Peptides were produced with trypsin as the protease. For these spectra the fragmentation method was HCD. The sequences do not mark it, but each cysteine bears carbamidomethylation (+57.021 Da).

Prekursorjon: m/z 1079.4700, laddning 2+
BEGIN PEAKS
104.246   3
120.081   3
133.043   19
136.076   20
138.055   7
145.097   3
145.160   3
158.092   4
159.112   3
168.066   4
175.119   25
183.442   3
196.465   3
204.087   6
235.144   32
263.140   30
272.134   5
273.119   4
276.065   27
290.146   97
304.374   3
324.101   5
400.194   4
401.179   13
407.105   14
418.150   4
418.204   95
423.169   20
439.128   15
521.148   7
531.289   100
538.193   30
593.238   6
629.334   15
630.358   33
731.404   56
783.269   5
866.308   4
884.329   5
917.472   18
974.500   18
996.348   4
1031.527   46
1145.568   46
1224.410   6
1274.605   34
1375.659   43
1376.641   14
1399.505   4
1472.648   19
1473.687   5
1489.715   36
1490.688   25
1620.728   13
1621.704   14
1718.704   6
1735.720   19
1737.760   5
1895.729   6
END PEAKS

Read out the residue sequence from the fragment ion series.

Taking the precursor at m/z 1079.4700 with its charge of 2+, we get a neutral mass of 2156.925 Da.

Stepping through the y ions from the C-terminus, beginning from water plus a proton (19.018):
y1 175.119: +156.101 = R
y2 290.146: +115.027 = possibly D
y3 418.204: +128.058 = Q
y4 531.289: +113.085 = L/I
y5 630.358: +99.069 = V
y6 731.404: +101.046 = T
y7 917.472: +186.068 = W
y8 974.500: +57.028 = G
y9 1031.527: +57.027 = G
y10 1145.568: +114.041 = N
y11 1274.605: +129.037 = E
y12 1375.659: +101.054 = T
y13 1489.715: +114.056 = N
From the last y ion up to MH+: 668.22 = a gap, left open

Starting from a proton (1.007), the b series reads from the N-terminus:
b2 263.140: +262.133 = a mass that would fit V + Y
b3 423.169: +160.029 = C(+57.02)
b4 538.193: +115.024 = D
b6 783.269: +245.076 = a mass that would fit M + N
b7 884.329: +101.060 = T

From b 538.193, y 1489.715 and the neutral mass: 131.03 = M

Putting the steps together: {262.133}CDMNTENGGWTVLQ{115.027}R. This is not a full sequence. Each L may be isoleucine.

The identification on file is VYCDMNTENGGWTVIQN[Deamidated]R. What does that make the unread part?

262.133 Da is VY, whose residues add up to 262.132.
115.027 Da is N[Deamidated], whose residues add up to 115.027.
Peptide mass: 2156.926 Da (calculated).

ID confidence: 98%
Peak labels: imm(C(cam)) = 133.043, imm(Y) = 136.076, y(1)-NH3 = 158.092, y(1) = 175.119, a(2) = 235.144, b(2) = 263.140, y(2)-H2O = 272.134, y(2)-NH3 = 273.119, CD internal = 276.065, y(2) = 290.146, YC internal = 324.101, y(3)-H2O = 400.194, y(3)-NH3 = 401.179, CDM internal = 407.105, y(3) = 418.204, b(3) = 423.169, YCD internal = 439.128, CDMN internal = 521.148, y(4) = 531.289, b(4) = 538.193, y(5) = 630.358, y(6) = 731.404, b(6) = 783.269, b(7)-H2O = 866.308, b(7) = 884.329, y(7) = 917.472, y(8) = 974.500, b(8)-NH3 = 996.348, y(9) = 1031.527, y(10) = 1145.568, b(11)-NH3 = 1224.410, y(11) = 1274.605, y(12) = 1375.659, y(13) = 1489.715, y(14) = 1620.728